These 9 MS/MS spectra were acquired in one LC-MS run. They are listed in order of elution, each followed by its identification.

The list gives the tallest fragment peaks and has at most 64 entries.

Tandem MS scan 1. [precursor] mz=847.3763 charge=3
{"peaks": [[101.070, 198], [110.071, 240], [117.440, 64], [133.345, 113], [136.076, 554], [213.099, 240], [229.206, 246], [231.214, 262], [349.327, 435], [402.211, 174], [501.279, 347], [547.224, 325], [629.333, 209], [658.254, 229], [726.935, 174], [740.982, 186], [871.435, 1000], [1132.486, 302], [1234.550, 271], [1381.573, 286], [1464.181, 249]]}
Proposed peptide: (itraq4)-QEVQGGQYGSETGGSQQQGGGYHG
Confidence: probable, 90%
Modifications: an iTRAQ 4-plex tag on the N-terminus | Calculated monoisotopic mass: 2539.1082 Da | Specificity: one end was not made by the enzyme
Matched peaks: 871.435 b7; 136.076 immonium Y; 501.279 b3; 547.224 y6; 1132.486 y12; 110.071 immonium H; 213.099 y2; 658.254 y7-17; 629.333 b4; 101.070 immonium Q; 402.211 b2

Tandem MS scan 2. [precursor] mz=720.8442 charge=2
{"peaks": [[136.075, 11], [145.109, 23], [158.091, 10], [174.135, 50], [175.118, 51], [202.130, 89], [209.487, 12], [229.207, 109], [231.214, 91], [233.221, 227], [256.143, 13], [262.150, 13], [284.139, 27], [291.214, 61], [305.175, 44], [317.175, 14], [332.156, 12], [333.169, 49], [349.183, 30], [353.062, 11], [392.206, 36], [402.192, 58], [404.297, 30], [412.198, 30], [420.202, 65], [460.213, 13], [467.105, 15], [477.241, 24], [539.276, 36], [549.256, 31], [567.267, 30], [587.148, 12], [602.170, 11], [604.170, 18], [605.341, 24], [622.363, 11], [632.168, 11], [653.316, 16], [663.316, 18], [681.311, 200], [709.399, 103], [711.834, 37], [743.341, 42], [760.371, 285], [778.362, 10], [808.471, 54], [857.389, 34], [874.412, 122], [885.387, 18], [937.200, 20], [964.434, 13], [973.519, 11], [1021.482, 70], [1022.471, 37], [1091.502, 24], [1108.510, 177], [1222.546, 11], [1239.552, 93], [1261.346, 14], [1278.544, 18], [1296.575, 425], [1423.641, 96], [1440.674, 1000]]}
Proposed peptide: (itraq4)-GMSFNPWQSSR
Confidence: secure, 99%
Modifications: an iTRAQ 4-plex tag on the N-terminus | Calculated monoisotopic mass: 1439.6738 Da | Specificity: one end was not made by the enzyme
Matched peaks: 1440.674 precursor; 760.371 y6; 681.311 b5; 1108.510 y9; 874.412 y7; 1239.552 y10; 202.130 b1; 1021.482 y8; 420.202 b3; 402.192 b3-18; 175.118 y1; 174.135 a1; 333.169 b2; 305.175 a2; 743.341 y6-17; 711.834 precursor-18^2; 392.206 a3; 539.276 a4; 857.389 y7-17; 549.256 b4-18; 349.183 y3; 412.198 int(PWQ); 567.267 b4; 477.241 y4; 145.109 tag ion; 663.316 y5; 653.316 a5; 262.150 y2; 460.213 y4-17; 964.434 b7; 332.156 y3-17; 778.362 b6; 158.091 y1-17

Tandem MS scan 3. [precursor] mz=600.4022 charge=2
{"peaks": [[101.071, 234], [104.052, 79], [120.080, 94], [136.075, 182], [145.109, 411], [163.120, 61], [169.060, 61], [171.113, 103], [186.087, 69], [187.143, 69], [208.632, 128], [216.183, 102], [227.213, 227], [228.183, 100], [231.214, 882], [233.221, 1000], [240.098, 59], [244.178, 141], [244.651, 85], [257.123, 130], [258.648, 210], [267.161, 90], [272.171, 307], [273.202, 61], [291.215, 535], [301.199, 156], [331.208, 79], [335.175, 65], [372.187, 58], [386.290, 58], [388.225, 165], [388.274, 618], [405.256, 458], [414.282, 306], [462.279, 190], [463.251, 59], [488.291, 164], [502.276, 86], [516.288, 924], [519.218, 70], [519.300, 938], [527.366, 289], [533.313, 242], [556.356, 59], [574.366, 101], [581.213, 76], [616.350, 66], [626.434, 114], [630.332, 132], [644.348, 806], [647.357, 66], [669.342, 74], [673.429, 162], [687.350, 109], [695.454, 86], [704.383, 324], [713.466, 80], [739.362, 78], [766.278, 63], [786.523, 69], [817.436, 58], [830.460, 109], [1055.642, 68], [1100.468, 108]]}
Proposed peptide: (itraq4)-GVLLVSVPK(itraq4)
Confidence: secure, 98%
Modifications: an iTRAQ 4-plex tag on the N-terminus and an iTRAQ 4-plex tag on K9 | Calculated monoisotopic mass: 1198.7893 Da | Specificity: one end was not made by the enzyme
Matched peaks: 291.215 y1; 145.109 tag ion; 414.282 b3; 527.366 b4; 673.429 y5; 301.199 b2; 626.434 b5; 574.366 y4; 695.454 b6-18; 713.466 b6; 786.523 y6; 273.202 a2; 556.356 y4-18; 386.290 a3

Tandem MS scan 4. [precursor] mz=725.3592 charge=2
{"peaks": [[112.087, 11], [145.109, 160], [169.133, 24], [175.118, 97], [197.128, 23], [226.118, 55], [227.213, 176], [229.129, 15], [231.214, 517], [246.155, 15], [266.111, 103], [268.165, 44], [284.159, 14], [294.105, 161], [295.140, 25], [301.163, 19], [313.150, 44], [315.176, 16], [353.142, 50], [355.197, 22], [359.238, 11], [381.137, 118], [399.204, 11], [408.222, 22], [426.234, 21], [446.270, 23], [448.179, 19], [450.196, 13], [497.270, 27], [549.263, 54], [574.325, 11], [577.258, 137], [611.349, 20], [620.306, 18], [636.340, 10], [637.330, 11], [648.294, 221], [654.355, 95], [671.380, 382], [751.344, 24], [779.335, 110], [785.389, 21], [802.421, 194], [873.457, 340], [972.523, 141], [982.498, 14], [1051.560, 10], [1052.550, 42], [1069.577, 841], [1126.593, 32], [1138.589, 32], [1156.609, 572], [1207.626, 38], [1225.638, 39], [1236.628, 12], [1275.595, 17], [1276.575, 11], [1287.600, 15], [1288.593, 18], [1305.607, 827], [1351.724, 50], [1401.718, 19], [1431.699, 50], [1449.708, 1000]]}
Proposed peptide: (itraq4)-C(mmts)SPVAMPQSLAR
Confidence: secure, 99%
Modifications: an iTRAQ 4-plex tag on the N-terminus and methylthio (MMTS) blocking on C1 | Calculated monoisotopic mass: 1448.7060 Da | Specificity: one end was not made by the enzyme
Matched peaks: 1449.708 precursor; 1069.577 y10; 1156.609 y11; 671.380 y6; 873.457 y8; 648.294 b5; 802.421 y7; 294.105 b1; 145.109 tag ion; 972.523 y9; 577.258 b4; 381.137 b2; 779.335 b6; 266.111 a1; 175.118 y1; 654.355 y6-17; 226.118 int(PQ); 549.263 a4; 353.142 a2; 268.165 int(PVA); 313.150 int(PQS); 1052.550 y10-17; 497.270 int(PQSLA); 295.140 int(PQS-18); 169.133 int(PV-28); 751.344 a6; 446.270 y4; 197.128 int(PV); 355.197 int(SPVA); 426.234 int(PQSL); 785.389 y7-17; 1275.595 b11; 229.129 y2-17; 246.155 y2; 284.159 int(SPV); 450.196 a3; 574.325 y5; 359.238 y3; 399.204 int(PVAM); 112.087 immonium R-17; 1051.560 y10-18

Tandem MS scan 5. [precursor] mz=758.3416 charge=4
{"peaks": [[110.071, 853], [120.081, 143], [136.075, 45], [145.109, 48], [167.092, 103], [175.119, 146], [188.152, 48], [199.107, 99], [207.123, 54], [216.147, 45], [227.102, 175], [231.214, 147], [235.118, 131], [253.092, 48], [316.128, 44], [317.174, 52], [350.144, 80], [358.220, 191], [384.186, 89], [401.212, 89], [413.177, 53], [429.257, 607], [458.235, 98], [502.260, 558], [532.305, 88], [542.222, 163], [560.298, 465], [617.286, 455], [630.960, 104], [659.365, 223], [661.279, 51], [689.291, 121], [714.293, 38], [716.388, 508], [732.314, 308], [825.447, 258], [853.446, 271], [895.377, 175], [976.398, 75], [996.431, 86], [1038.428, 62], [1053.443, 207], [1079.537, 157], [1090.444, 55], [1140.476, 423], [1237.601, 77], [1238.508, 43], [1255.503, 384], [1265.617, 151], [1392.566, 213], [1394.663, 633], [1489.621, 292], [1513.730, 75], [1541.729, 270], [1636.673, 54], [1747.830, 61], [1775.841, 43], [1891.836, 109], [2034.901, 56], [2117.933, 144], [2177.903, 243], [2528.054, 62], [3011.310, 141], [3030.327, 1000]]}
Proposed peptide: (itraq4)-AAAAMVGHPEWEFPHDSGTYN(deam)DTPER
Confidence: secure, 99%
Modifications: an iTRAQ 4-plex tag on the N-terminus and deamidation on N21 | Calculated monoisotopic mass: 3029.3372 Da
Matched peaks: 3030.327 precursor; 110.071 immonium H; 1394.663 b12; 429.257 b4; 502.260 y4; 716.388 b7; 560.298 b5; 617.286 y5; 1140.476 y10; 1255.503 y11; 732.314 y6; 1489.621 y13; 853.446 b8; 1541.729 b13; 825.447 a8; 2177.903 y18; 659.365 b6; 1392.566 y12; 1053.443 y9; 358.220 b3; 895.377 y7; 227.102 int(PE); 542.222 int(PEWE); 1079.537 b10; 1265.617 b11; 175.119 y1; 120.081 immonium F; 235.118 int(HP); 689.291 int(PEWEF); 630.960 b16^3; 199.107 int(TP); 401.212 y3; 384.186 y3-17; 532.305 a5; 996.431 y8; 350.144 int(PHD); 1513.730 a13; 976.398 y16^2; 2034.901 b18; 207.123 int(HP-28); 1636.673 y14; 253.092 int(HD); 145.109 tag ion; 188.152 a1; 136.075 immonium Y; 216.147 b1; 316.128 int(EW); 1775.841 b15

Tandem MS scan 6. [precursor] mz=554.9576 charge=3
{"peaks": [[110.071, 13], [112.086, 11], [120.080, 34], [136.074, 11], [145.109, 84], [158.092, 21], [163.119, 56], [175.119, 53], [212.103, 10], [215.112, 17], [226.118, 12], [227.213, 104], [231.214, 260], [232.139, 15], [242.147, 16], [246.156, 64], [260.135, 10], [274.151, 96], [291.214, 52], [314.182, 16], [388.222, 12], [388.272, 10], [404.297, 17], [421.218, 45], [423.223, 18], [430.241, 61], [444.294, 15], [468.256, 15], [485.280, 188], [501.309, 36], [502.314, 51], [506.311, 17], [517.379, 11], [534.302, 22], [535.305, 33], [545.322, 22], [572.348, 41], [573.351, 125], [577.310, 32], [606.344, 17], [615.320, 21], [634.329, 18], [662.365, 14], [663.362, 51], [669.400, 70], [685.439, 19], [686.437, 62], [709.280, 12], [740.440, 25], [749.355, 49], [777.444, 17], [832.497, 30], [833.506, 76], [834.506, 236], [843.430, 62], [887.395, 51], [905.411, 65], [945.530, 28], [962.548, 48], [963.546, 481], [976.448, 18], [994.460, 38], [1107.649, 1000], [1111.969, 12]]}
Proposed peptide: (itraq4)-N(deam)AVFGDSSALAPGGVR
Confidence: secure, 98%
Modifications: an iTRAQ 4-plex tag on the N-terminus and deamidation on N1 | Calculated monoisotopic mass: 1661.8495 Da
Matched peaks: 485.280 y5; 145.109 tag ion; 669.400 y7; 905.411 b8-18; 430.241 b3; 175.119 y1; 749.355 b6; 994.460 b9; 120.080 immonium F; 577.310 b4; 740.440 y8; 158.092 y1-17; 976.448 b9-18; 634.329 b5; 314.182 y3-17; 468.256 y5-17; 232.139 a1; 112.086 immonium R-17; 260.135 b1

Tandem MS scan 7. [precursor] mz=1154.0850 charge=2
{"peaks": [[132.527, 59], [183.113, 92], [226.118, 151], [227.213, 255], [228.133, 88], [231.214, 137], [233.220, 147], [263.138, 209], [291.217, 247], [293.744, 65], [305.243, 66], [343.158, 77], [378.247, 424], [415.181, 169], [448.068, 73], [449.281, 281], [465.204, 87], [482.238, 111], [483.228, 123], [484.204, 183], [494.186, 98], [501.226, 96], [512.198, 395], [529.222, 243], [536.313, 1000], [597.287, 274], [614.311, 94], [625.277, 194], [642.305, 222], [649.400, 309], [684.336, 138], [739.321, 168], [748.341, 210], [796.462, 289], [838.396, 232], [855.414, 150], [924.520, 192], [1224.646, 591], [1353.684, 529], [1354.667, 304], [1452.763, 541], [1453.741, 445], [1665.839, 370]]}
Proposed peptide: LGEDNINVVEGNEQFISASK(itraq4)
Confidence: secure, 99%
Modifications: an iTRAQ 4-plex tag on K20 | Calculated monoisotopic mass: 2306.1512 Da
Matched peaks: 536.313 y4; 1224.646 y10; 1452.763 y12; 1353.684 y11; 378.247 y2; 512.198 b5-17; 1665.839 y14; 649.400 y5; 796.462 y6; 449.281 y3; 291.217 y1; 529.222 b5; 838.396 b8-17; 642.305 b6; 625.277 b6-17; 924.520 y7; 415.181 b4; 739.321 b7-17; 855.414 b8; 501.226 a5; 614.311 a6; 228.133 int(NI); 343.158 int(DNI)

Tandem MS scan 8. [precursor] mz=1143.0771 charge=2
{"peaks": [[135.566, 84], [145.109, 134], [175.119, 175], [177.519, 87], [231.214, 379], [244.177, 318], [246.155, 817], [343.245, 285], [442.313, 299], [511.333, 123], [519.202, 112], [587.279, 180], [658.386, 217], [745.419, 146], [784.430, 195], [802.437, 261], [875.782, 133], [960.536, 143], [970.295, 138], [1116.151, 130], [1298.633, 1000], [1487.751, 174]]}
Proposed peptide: (itraq4)-VVVSESGWPSAGGLGATPENAR
Confidence: probable, 90%
Modifications: an iTRAQ 4-plex tag on the N-terminus | Calculated monoisotopic mass: 2284.1570 Da
Matched peaks: 246.155 y2; 244.177 b1; 442.313 b3; 343.245 b2; 802.437 b7; 658.386 b5; 784.430 b7-18; 175.119 y1; 745.419 b6; 145.109 tag ion; 511.333 b4-18

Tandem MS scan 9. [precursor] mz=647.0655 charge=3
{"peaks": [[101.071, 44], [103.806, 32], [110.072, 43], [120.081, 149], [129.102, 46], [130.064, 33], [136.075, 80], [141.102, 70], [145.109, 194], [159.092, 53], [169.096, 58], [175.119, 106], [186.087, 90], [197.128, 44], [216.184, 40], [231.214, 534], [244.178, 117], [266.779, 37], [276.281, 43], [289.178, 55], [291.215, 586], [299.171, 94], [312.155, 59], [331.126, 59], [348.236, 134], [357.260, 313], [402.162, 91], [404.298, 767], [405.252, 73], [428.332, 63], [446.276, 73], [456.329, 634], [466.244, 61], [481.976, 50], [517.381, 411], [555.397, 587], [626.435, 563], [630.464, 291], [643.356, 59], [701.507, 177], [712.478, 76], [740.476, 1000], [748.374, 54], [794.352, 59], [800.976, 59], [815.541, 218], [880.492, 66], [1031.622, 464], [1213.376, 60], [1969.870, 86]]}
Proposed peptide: (itraq4)-VLVVANPAN(deam)TNALILK(itraq4)
Confidence: probable, 85%
Modifications: an iTRAQ 4-plex tag on the N-terminus, deamidation on N9 and an iTRAQ 4-plex tag on K16 | Calculated monoisotopic mass: 1938.1757 Da
Matched peaks: 740.476 b6; 404.298 y2; 456.329 b3; 555.397 b4; 291.215 y1; 626.435 b5; 1031.622 y8; 517.381 y3; 357.260 b2; 630.464 y4; 815.541 y6; 145.109 tag ion; 701.507 y5; 244.178 b1; 299.171 int(NAL); 402.162 int(AN(deam)TN); 186.087 int(AN); 712.478 a6; 141.102 int(PA-28); 428.332 a3; 331.126 int(N(deam)TN); 169.096 int(PA); 216.184 a1

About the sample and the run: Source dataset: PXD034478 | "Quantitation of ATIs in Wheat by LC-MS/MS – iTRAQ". Organisms in this study: Triticum aestivum and Triticum turgidum subsp. durum. Amylase/trypsin inhibitors (ATIs) were silenced in common wheat (Bobwhite, by RNAi) and durum wheat (Svevo, by CRISPR-Cas9 editing), and controls and silenced lines were compared by several LC-MS/MS quantitation approaches. In this iTRAQ dataset each durum or common wheat repetition combined the control cultivar (two channels) and one silenced line (two channels) in a 4-plex, fractionated into 12 high-pH fractions. Conditions of this sample: material: wholemeal flour (grain); extract: total extractable protein (50% 1-propanol, Tris-HCl, DTT), tryptic peptides; itraq mix: control cultivar (114, 116) and ATI-silenced line (115, 117). The sample was digested using trypsin. The peptides were measured on Q Exactive HF.